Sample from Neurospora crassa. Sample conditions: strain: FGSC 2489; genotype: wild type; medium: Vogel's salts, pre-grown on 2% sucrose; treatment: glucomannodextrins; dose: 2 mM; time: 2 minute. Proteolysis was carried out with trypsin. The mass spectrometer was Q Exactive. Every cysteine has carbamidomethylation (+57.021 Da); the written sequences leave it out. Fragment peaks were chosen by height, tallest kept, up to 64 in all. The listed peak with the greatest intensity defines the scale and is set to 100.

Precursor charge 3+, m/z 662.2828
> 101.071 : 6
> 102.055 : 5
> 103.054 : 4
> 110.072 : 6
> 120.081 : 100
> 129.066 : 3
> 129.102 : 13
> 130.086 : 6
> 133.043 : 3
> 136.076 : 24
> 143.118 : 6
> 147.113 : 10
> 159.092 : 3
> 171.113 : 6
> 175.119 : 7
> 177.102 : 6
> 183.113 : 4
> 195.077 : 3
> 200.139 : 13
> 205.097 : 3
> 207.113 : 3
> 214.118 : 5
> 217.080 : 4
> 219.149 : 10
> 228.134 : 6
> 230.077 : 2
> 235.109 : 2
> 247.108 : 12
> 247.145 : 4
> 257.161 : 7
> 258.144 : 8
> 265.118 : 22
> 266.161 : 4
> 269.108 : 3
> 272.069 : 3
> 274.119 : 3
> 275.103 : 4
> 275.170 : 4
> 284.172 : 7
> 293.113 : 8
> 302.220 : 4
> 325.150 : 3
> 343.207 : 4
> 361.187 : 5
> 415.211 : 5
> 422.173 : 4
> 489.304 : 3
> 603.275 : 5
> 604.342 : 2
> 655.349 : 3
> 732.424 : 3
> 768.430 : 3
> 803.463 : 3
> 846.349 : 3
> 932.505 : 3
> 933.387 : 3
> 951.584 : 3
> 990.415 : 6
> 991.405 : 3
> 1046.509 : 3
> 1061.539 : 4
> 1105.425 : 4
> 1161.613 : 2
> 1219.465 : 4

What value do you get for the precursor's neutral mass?
1983.827 Da, obtained as 3 × (m/z − 1.00728).

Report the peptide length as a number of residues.
It contains 17 residues.

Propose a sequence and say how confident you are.
EYFVNLNDGSNEGMMHK, probability 90%

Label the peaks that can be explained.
[(147.113, "y1"), (284.172, "y2"), (415.211, "y3"), (603.275, "y5"), (846.349, "y7"), (933.387, "y8"), (990.415, "y9"), (1105.425, "y10"), (1219.465, "y11"), (293.113, "b2"), (129.102, "y1-H2O"), (130.086, "y1-NH3"), (266.161, "y2-H2O"), (275.103, "b2-H2O"), (422.173, "b3-H2O"), (102.055, "a1"), (265.118, "a2"), (200.139, "int. NL-CO"), (214.118, "int. VN"), (219.149, "int. FV-CO"), (228.134, "int. NL"), (230.077, "int. ND"), (247.145, "int. FV"), (269.108, "int. MH"), (361.187, "int. FVN"), (110.072, "imm(H)"), (120.081, "imm(F)"), (136.076, "imm(Y)")]

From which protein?
Carbamoyl phosphate synthase arginine-specific small chain (arg-2, P22572), residues 367 to 383.

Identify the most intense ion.
Identity of m/z 120.081: imm(F) - the immonium ion of phenylalanine.